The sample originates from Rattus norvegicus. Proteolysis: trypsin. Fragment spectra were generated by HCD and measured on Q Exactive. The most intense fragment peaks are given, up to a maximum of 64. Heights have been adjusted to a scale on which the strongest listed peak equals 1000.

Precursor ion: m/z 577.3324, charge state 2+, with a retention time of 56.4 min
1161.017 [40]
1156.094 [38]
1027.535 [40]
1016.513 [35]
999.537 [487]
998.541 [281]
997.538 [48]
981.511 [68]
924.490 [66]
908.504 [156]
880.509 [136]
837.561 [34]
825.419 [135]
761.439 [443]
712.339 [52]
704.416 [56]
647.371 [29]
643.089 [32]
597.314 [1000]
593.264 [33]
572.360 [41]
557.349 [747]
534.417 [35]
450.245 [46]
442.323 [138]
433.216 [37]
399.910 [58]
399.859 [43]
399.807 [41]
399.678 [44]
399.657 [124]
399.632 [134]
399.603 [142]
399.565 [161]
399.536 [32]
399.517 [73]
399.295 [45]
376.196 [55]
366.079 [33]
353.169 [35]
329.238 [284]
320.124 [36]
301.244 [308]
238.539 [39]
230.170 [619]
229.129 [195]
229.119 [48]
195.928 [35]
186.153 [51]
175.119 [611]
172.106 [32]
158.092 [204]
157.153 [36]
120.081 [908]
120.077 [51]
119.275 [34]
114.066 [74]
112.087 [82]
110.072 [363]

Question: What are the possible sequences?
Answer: {"(+229.16)-VIDFGFAR": 0.99}

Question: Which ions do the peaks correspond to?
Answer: imm R-NH3 (112.087), imm F (120.081), y1-NH3 (158.092), y1 (175.119), int ID (229.119), y2-NH3 (229.129), intact tag (230.170), a1 (301.244), int DFG (320.124), b1 (329.238), y3-NH3 (376.196), y4-NH3 (433.216), b2 (442.323), y4 (450.245), b3 (557.349), y5 (597.314), b4 (704.416), y6 (712.339), b5 (761.439), y7 (825.419), a6 (880.509), b6 (908.504)

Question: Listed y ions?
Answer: y1, y4, y5, y6 and y7.